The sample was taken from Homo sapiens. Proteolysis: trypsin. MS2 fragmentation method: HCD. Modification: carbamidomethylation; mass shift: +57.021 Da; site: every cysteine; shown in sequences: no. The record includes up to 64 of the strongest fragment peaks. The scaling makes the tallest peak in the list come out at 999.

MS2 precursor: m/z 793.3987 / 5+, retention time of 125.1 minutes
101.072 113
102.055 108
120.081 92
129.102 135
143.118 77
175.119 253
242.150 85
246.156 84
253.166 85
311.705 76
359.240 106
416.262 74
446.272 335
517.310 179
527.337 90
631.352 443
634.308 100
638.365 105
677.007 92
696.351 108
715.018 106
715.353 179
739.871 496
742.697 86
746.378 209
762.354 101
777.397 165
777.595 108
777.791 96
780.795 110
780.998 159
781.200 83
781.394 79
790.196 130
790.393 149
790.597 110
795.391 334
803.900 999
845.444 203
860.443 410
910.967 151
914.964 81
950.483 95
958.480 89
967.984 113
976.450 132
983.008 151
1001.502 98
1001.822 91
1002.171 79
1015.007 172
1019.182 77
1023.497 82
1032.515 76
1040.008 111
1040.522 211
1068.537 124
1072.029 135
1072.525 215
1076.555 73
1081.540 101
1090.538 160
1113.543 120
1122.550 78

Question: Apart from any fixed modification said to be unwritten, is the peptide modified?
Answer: Yes, the peptide bears oxidation on M9.

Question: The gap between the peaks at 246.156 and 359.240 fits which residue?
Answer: The gap equals 113.084 and corresponds to leucine or isoleucine (L/I), which has a residue mass of 113.084.

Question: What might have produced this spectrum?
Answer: LREKLQEEM[Oxidation]LQREEAENTLQSFRQDVDNASLAR, probability 0.99

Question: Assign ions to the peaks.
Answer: 101.072: imm Q, 102.055: imm E, 120.081: imm F, 175.119: y1, 242.150: internal LQ, 246.156: y2, 253.166: b2-NH3, 311.705: b5-H2O++, 359.240: y3, 446.272: y4, 517.310: y5, 631.352: y6, 677.007: b16+++, 696.351: y12++, 715.018: b17+++, 715.353: b17+++ isotope, 739.871: y13++, 746.378: y7, 795.391: y14-NH3++, 803.900: y14++, 845.444: y8, 860.443: y15++, 910.967: y16++, 914.964: b14++, 950.483: b15++, 967.984: y17++, 1015.007: b16++, 1023.497: y18-H2O++, 1032.515: y18++, 1072.029: b17++, 1072.525: b17++ isotope, 1113.543: b18-H2O++, 1122.550: b18++

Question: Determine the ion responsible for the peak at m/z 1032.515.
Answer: m/z 1032.515 represents y18++, namely the last 18 residues (ENTLQSFRQDVDNASLAR), charge 2+.

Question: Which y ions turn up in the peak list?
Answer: y1, y2, y3, y4, y5, y6, y7, y8, y12, y13, y14, y15, y16, y17 and y18.

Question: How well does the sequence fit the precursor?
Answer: We calculate m/z 793.3983, so the error is +0.5 ppm.